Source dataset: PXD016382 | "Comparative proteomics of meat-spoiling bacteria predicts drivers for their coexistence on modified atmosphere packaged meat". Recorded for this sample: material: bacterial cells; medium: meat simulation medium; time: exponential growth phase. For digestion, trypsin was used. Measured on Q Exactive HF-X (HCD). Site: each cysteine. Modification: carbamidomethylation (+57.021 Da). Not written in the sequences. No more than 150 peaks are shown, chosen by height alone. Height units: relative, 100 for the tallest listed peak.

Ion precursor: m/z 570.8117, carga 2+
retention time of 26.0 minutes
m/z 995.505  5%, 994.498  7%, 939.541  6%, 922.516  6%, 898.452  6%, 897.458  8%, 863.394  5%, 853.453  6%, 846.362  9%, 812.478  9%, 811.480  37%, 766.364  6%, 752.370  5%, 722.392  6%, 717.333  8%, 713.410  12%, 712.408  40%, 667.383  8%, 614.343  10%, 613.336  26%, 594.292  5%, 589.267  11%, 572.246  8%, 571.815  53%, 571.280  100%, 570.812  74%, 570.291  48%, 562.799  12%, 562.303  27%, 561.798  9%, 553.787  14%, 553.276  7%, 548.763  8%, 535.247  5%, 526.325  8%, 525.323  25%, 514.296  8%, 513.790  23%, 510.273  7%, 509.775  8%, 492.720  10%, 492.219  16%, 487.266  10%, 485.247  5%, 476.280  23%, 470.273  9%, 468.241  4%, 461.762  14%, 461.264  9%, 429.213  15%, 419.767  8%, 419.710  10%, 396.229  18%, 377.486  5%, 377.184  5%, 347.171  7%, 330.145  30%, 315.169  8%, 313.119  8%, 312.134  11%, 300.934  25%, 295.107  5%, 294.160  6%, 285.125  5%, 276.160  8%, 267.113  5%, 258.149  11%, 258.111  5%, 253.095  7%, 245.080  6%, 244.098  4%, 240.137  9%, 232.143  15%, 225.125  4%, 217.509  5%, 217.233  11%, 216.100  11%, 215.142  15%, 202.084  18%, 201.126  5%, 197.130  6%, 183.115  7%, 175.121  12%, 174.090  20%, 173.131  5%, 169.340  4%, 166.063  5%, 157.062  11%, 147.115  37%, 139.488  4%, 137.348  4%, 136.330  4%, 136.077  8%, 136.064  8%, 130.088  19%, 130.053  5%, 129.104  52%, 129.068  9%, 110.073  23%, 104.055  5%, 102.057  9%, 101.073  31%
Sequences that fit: {"NSQVVHSIEK": "99%"}
Modifications: none
Chemical formula: C48H81N15O17
Theoretical neutral mass: 1139.5935 Da
Share of listed intensity explained: 50%
Backbone bonds with an ion: 9 of 9
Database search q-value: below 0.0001
Observed mass: 1139.609 Da
Order not fixed by the main ion series: none
Peak assignments: 101.07 = Imm-Q, 102.06 = Imm-E, 110.07 = Imm-H, 129.10 = y1-H2O, 130.09 = y1-NH3, 147.12 = y1, 173.13 = SI-CO internal, 174.09 = a2, 183.12 = SI-H2O internal, 201.13 = SI internal, 202.08 = b2, 216.10 = SQ internal, 258.15 = y2-H2O, 276.16 = y2, 312.13 = b3-H2O, 313.12 = b3-NH3, 315.17 = SQV internal, 330.15 = b3, 429.21 = b4, 461.26 = y8-H2O^2, 461.76 = y8-NH3^2, 470.27 = y8^2, 476.28 = y4, 513.79 = y9^2, 514.30 = y9^2 13C, 561.80 = parent-H2O^2, 562.30 = parent-NH3^2, 570.81 = parent^2, 613.34 = y5, 614.34 = y5 13C, 712.41 = y6, 713.41 = y6 13C, 752.37 = b7, 811.48 = y7, 812.48 = y7 13C, 922.52 = y8-NH3, 939.54 = y8, 994.50 = b9, 995.51 = b9 13C